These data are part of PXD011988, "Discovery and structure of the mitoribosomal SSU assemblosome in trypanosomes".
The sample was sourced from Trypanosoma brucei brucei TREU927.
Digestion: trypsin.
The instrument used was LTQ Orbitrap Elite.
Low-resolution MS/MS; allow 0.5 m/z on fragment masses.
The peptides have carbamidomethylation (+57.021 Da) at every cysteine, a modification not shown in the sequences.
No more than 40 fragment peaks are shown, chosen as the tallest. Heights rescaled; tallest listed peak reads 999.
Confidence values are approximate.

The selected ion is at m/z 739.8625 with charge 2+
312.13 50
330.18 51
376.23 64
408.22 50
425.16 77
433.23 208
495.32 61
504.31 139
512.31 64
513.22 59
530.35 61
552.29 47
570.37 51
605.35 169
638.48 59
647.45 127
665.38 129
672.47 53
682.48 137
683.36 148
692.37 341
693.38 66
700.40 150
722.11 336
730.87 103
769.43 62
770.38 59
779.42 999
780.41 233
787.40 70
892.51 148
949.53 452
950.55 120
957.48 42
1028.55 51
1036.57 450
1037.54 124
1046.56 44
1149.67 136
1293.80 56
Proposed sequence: NAGSLSGISSTAGGGSR
Probability: 0.99
Mods: none
Elemental formula: C57H99N21O25
Calculated mass: 1477.7121 Da
From protein: Pentacotripeptide-repeat region of PRORP domain-containing protein (Tb03.5L5.360, Q580V1)
Position in protein: 565-581
Taxon: Trypanosoma brucei
Stretches of unproven order: N1-A2, G3-S4, G14-R17
Fragment ions:
312.13 50 b4-18
330.18 51 b4
376.23 64 y4
408.22 50 unknown
425.16 77 b5-18
433.23 208 y5
495.32 61 unknown
504.31 139 y6
512.31 64 b6-18
513.22 59 unknown
530.35 61 b6
552.29 47 unknown
570.37 51 b7-17
605.35 169 y7
638.48 59 y15-18^2
647.45 127 y15^2
665.38 129 unknown
672.47 53 a8
682.48 137 b8-18
683.36 148 b8-17
692.37 341 y8
693.38 66 y8 iso1
700.40 150 b8
722.11 336 unknown
730.87 103 precursor-18^2
769.43 62 b9-18
770.38 59 unknown
779.42 999 y9
780.41 233 y9 iso1
787.40 70 b9
892.51 148 y10
949.53 452 y11
950.55 120 y11 iso1
957.48 42 b11-18
1028.55 51 b12-18
1036.57 450 y12
1037.54 124 y12 iso1
1046.56 44 b12
1149.67 136 y13
1293.80 56 y15